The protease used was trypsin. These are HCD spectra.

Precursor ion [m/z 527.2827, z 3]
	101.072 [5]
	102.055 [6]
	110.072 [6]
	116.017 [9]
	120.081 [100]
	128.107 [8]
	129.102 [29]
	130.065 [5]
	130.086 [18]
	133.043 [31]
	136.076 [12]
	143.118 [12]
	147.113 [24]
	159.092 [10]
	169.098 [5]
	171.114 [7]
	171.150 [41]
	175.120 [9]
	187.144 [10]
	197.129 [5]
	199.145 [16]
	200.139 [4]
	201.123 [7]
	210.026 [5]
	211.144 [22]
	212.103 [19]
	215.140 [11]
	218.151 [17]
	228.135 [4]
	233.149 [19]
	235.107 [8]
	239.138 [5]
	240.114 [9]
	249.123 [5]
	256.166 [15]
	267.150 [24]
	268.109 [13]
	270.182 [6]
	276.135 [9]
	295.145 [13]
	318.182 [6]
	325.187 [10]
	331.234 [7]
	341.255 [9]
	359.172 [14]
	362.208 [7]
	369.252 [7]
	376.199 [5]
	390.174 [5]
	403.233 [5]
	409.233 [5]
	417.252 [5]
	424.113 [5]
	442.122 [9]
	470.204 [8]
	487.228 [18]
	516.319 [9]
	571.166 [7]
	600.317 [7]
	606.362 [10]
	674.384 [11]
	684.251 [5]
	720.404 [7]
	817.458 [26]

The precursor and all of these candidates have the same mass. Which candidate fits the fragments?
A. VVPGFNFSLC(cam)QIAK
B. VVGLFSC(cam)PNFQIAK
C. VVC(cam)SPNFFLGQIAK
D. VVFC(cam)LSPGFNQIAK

VVGLFSC(cam)PNFQIAK, choice B. Matched b and y ions stand at 4 for A, 11 for B, 6 for C and 5 for D.

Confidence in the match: almost certain, 99%
Assignments:
101.072 imm. Q
120.081 imm. F
129.102 y1-H2O
130.086 y1-NH3
133.043 imm. C(cam)
147.113 y1
171.150 a2
199.145 b2
200.139 y2-H2O
201.123 y2-NH3
218.151 y2
256.166 b3
270.182 internal VGL
318.182 internal GLF
331.234 y3
341.255 a4
359.172 internal PNF
369.252 b4
409.233 y7 2+
417.252 internal VGLF
487.228 internal PNFQ
516.319 b5
600.317 internal PNFQI
606.362 y5
720.404 y6
817.458 y7